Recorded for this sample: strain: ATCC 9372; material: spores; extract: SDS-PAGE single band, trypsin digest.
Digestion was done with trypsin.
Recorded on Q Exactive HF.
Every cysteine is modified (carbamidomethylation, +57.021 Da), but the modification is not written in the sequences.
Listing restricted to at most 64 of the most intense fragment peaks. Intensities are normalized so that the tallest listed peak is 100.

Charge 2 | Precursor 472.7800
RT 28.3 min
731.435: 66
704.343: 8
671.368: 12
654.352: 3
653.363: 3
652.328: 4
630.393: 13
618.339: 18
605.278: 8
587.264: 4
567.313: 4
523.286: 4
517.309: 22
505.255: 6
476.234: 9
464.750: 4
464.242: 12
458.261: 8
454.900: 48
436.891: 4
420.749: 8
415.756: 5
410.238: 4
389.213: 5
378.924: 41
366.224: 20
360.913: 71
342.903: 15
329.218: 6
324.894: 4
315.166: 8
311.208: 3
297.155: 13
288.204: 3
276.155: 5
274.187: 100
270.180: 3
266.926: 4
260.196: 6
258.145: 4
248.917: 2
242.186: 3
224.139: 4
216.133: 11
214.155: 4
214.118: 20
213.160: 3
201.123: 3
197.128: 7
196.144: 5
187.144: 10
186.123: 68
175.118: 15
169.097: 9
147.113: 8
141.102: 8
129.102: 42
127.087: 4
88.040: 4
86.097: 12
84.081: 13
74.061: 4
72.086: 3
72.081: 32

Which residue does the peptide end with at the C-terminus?
Arginine, R.

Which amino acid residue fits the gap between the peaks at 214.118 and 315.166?
The gap comes to 101.048. The residue that fits is threonine (T), residue mass 101.048.

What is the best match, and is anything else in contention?
* NVTIKDVR (confidence 99%)

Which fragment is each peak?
[(72.081, "immonium V"), (74.061, "immonium T"), (84.081, "immonium K-NH3"), (86.097, "immonium L/I"), (88.040, "immonium D"), (175.118, "y_1"), (186.123, "a_2"), (201.123, "int VT"), (214.118, "b_2"), (242.186, "int IK"), (274.187, "y_2"), (297.155, "b_3-H2O"), (315.166, "b_3"), (366.224, "y_6++"), (389.213, "y_3"), (410.238, "b_4-H2O"), (415.756, "y_7++"), (458.261, "int TIKD"), (517.309, "y_4"), (630.393, "y_5"), (653.363, "b_6-H2O"), (654.352, "b_6-NH3"), (671.368, "b_6"), (731.435, "y_6")]

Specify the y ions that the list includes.
y1, y2, y3, y4, y5, y6 and y7.